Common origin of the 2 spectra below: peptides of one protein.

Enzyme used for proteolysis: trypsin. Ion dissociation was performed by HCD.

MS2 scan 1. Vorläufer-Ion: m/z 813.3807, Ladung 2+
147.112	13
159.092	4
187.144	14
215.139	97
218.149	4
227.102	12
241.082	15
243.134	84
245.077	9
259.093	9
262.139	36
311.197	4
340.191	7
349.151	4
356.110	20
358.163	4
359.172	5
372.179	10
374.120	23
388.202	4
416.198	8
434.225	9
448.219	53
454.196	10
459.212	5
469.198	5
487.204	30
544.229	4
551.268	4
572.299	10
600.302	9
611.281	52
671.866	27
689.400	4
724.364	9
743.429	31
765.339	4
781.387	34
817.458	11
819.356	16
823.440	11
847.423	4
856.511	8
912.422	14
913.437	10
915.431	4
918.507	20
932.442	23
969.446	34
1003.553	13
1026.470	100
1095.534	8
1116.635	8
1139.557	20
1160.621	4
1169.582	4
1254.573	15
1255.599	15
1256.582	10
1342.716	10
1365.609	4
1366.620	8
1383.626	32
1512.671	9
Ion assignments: 147.112 = y1 | 262.139 = y2 | 448.219 = y3 | 611.281 = y4 | 724.364 = y5 | 781.387 = y6 | 912.422 = y7 | 969.446 = y8 | 1026.470 = y9 | 1139.557 = y10 | 1254.573 = y11 | 1383.626 = y12 | 1512.671 = y13 | 243.134 = b2 | 372.179 = b3 | 487.204 = b4 | 1365.609 = y12-H2O | 469.198 = b4-H2O | 215.139 = a2 | 459.212 = a4 | 241.082 = internal EE-H2O | 245.077 = internal ED | 259.093 = internal EE | 356.110 = internal EED-H2O | 358.163 = internal EDL | 359.172 = internal LGGM | 374.120 = internal EED | 159.092 = imm(W)
Match: IEEDLGGMGLYWDK (0.99)

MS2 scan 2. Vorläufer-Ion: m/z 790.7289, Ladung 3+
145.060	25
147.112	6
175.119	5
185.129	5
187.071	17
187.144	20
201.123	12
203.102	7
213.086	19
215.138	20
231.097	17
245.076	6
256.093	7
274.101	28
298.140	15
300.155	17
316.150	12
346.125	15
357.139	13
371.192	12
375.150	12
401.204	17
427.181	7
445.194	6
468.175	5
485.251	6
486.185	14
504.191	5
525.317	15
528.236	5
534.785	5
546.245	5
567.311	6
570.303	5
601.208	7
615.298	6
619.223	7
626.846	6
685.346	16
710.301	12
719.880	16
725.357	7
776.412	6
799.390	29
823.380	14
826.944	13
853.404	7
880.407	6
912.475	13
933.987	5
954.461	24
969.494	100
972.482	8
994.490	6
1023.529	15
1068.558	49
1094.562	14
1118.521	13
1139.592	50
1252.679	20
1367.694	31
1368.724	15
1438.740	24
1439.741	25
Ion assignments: 147.112 = y1 | 525.317 = y4 | 685.346 = y5 | 799.390 = y6 | 912.475 = y7 | 969.494 = y8 | 485.251 = y8(2+) | 1068.558 = y9 | 534.785 = y9(2+) | 1139.592 = y10 | 570.303 = y10(2+) | 1252.679 = y11 | 626.846 = y11(2+) | 1367.694 = y12 | 1438.740 = y13 | 719.880 = y13(2+) | 776.412 = y14(2+) | 826.944 = y15(2+) | 933.987 = y17(2+) | 145.060 = b2 | 274.101 = b3 | 375.150 = b4 | 504.191 = b5 | 619.223 = b6 | 256.093 = b3-H2O | 357.139 = b4-H2O | 486.185 = b5-H2O | 601.208 = b6-H2O | 185.129 = internal IA | 187.071 = internal GE | 187.144 = internal TI-CO | 201.123 = internal VT | 203.102 = internal ET-CO | 213.086 = internal ET-H2O | 215.138 = internal TI | 231.097 = internal ET | 245.076 = internal ED | 298.140 = internal DVT-H2O | 300.155 = internal IAD | 316.150 = internal DVT | 346.125 = internal TED | 371.192 = internal ADLA | 401.204 = internal TIAD | 445.194 = internal TEDV | 1439.741 = y13 iso1
Match: SGETEDVTIADLAVGLNC[+57.0215]HQIK (0.99)

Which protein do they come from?
Enolase (eno, Q6MPQ2, Bdellovibrio bacteriovorus).

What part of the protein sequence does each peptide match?
SGETEDVTIADLAVGLNCHQIK (365-386), IEEDLGGMGLYWDK (405-418).

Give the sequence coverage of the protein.
covered=36; length=422 residues; coverage=9%